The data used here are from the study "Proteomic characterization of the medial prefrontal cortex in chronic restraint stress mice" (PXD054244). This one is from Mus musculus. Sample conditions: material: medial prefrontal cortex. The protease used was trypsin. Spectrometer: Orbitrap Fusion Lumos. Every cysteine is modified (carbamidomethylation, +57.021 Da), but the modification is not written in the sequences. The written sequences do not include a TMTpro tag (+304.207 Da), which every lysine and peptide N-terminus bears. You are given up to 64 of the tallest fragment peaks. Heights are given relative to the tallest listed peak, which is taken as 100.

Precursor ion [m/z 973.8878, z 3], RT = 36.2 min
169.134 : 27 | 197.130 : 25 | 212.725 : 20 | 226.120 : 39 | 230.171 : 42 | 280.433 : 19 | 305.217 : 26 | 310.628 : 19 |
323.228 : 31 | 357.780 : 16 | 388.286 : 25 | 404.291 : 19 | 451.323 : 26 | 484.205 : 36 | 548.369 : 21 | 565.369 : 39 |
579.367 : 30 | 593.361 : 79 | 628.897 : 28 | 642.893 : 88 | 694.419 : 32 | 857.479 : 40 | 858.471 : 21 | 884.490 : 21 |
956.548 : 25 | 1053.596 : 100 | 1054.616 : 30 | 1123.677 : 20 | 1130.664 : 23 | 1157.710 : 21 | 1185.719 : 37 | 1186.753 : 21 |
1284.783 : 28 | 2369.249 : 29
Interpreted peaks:
169.134 VP-CO internal
197.130 VP internal
226.120 PQ internal
305.217 intact tag
404.291 b1
451.323 y1
484.205 PQEE internal
565.369 y2
593.361 b5(2+)
642.893 b6(2+)
694.419 y3
857.479 y4
884.490 b10(2+)
956.548 y5
1053.596 y6
1185.719 b5
1284.783 b6
Candidate sequences:
  VKEGYVPQEEVPVYENK (99%)
PTMs: only the fixed ones
Elemental formula: C115[13C]21H214N24[15N]6O39
Calculated mass: 2918.6211 Da
Matched intensity: 62%
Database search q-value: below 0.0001
Source protein: Partner of Y14 and mago (Pym1, Q8CHP5)
Location: 32-48
Order taken from the database: K2-Y5, P7-E10